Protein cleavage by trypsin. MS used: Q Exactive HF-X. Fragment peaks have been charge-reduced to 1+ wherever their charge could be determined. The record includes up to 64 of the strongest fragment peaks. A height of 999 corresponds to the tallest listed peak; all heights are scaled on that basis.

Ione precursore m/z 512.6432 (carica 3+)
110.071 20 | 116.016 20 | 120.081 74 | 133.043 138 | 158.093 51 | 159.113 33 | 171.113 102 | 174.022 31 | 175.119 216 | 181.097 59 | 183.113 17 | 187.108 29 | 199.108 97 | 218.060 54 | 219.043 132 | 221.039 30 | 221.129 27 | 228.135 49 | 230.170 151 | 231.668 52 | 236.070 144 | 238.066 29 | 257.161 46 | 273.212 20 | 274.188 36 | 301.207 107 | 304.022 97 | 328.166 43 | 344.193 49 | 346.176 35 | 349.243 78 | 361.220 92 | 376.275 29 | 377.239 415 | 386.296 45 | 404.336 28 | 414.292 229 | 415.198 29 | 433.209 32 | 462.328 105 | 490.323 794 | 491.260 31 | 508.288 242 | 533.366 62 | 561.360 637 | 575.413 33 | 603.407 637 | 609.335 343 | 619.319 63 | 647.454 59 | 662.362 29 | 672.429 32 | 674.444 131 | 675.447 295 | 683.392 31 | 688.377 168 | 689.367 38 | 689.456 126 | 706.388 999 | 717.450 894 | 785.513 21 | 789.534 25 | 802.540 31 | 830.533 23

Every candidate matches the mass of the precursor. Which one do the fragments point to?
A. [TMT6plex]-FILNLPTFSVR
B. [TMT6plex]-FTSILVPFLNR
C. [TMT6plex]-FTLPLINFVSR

The answer is A.

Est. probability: 99%
Peaks accounted for: 706.388 y6; 717.450 b4; 490.323 b2; 603.407 b3; 377.239 b1; 609.335 y5; 508.288 y4; 175.119 y1; 688.377 y6-H2O; 230.170 cleaved tag; 689.456 a4; 462.328 a2; 171.113 int. PT-CO; 199.108 int. PT; 361.220 y3; 349.243 a1; 120.081 immonium F; 181.097 int. PT-H2O; 158.093 y1-NH3; 344.193 y3-NH3; 228.135 int. LN; 257.161 y2-NH3; 328.166 int. PTF-H2O; 689.367 y6-NH3; 274.188 y2; 346.176 int. PTF; 575.413 a3; 159.113 int. SV-CO; 433.209 int. PTFS; 491.260 y4-NH3; 802.540 a5; 187.108 int. SV; 830.533 b5